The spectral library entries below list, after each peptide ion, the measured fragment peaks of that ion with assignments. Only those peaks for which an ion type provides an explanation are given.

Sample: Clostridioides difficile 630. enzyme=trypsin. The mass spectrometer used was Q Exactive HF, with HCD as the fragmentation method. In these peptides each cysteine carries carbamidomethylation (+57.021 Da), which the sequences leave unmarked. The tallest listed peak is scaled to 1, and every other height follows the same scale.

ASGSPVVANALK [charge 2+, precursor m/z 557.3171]
m=117.066 i=0.07 "internal-SG-CO"; m=129.103 i=0.08 "y(1)-H2O"; m=130.087 i=0.06 "y(1)-NH3"; m=131.082 i=0.25 "a(2)"; m=141.066 i=0.07 "b(2)-H2O"
m=145.061 i=0.14 "internal-SG"; m=147.113 i=0.11 "y(1)"; m=159.077 i=0.41 "b(2)"; m=169.134 i=0.28 "internal-PV-CO"; m=186.087 i=0.05 "internal-AN"
m=197.129 i=0.22 "internal-PV"; m=198.088 i=0.27 "b(3)-H2O"; m=214.082 i=0.08 "internal-SGS-H2O"; m=216.098 i=0.11 "b(3)"; m=232.093 i=0.08 "internal-SGS"
m=257.125 i=0.13 "internal-ANA"; m=260.197 i=0.06 "y(2)"; m=275.136 i=0.08 "a(4)"; m=285.120 i=0.15 "b(4)-H2O"; m=285.154 i=0.03 "internal-VAN"
m=296.197 i=0.07 "internal-PVV"; m=299.170 i=0.02 "internal-NAL"; m=303.131 i=0.13 "b(4)"; m=331.234 i=0.04 "y(3)"; m=356.194 i=0.06 "internal-VANA"
m=367.235 i=0.06 "internal-PVVA"; m=370.210 i=0.02 "internal-ANAL"; m=406.256 i=0.47 "y(8)++"; m=440.767 i=0.08 "y(9)-H2O++"; m=445.279 i=0.12 "y(4)"
m=469.280 i=0.08 "y(10)-H2O++"; m=481.279 i=0.03 "internal-PVVAN"; m=516.315 i=0.34 "y(5)"; m=552.313 i=0.14 "internal-PVVANA"; m=615.383 i=0.64 "y(6)"
m=714.453 i=0.26 "y(7)"; m=811.505 i=1.00 "y(8)"; m=898.537 i=0.06 "y(9)"; m=955.555 i=0.21 "y(10)"; m=1042.589 i=0.04 "y(11)"
Match probability: 99%

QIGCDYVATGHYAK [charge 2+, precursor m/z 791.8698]
m=110.072 i=0.71 "immonium H"; m=129.102 i=0.24 "y(1)-H2O"; m=136.075 i=0.81 "immonium Y"; m=147.113 i=0.21 "y(1)"; m=195.089 i=0.26 "internal-GH"
m=214.155 i=0.84 "a(2)"; m=242.147 i=0.19 "b(2)"; m=282.144 i=0.15 "b(3)-NH3"; m=299.170 i=0.51 "b(3)"; m=333.087 i=0.19 "internal-GCD"
m=381.215 i=0.14 "y(3)"; m=557.197 i=0.30 "b(5)-NH3"; m=676.347 i=0.32 "y(6)"; m=747.382 i=1.00 "y(7)"; m=782.862 i=0.25 "precursor-H2O++"
m=846.451 i=0.21 "y(8)"; m=1009.517 i=0.22 "y(9)"; m=1124.525 i=0.22 "y(10)"; m=1341.602 i=0.28 "y(12)"
Match probability: 99%

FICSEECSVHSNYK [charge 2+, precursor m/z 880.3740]
m=110.072 i=0.05 "immonium H"; m=120.081 i=0.58 "immonium F"; m=129.103 i=0.09 "y(1)-H2O"; m=130.086 i=0.07 "y(1)-NH3"; m=133.043 i=0.38 "immonium C(cam)"
m=147.113 i=0.11 "y(1)"; m=217.082 i=0.05 "internal-SE"; m=220.075 i=0.06 "internal-CS-CO"; m=230.060 i=0.05 "internal-CS-H2O"; m=233.165 i=1.00 "a(2)"
m=248.070 i=0.12 "internal-CS"; m=261.160 i=0.25 "b(2)"; m=274.121 i=0.05 "internal-IC"; m=310.176 i=0.12 "y(2)"; m=359.103 i=0.13 "internal-CSE-H2O"
m=377.112 i=0.11 "internal-CSE"; m=421.192 i=0.17 "b(3)"; m=424.223 i=0.10 "y(3)"; m=506.157 i=0.10 "internal-CSEE"; m=511.251 i=0.37 "y(4)"
m=630.300 i=0.08 "y(5)-H2O"; m=631.281 i=0.05 "y(5)-NH3"; m=648.310 i=0.48 "y(5)"; m=741.292 i=0.09 "y(12)-H2O++"; m=741.790 i=0.10 "y(12)-NH3++"
m=747.377 i=0.09 "y(6)"; m=750.300 i=0.27 "y(12)++"; m=806.842 i=0.05 "y(13)++"; m=834.417 i=0.17 "y(7)"; m=994.442 i=0.27 "y(8)"
m=1105.481 i=0.06 "y(9)-H2O"; m=1123.484 i=0.28 "y(9)"; m=1234.515 i=0.05 "y(10)-H2O"; m=1249.495 i=0.05 "b(10)"; m=1252.524 i=0.18 "y(10)"
m=1339.558 i=0.35 "y(11)"; m=1482.564 i=0.09 "y(12)-NH3"; m=1499.593 i=0.29 "y(12)"
Match probability: 99%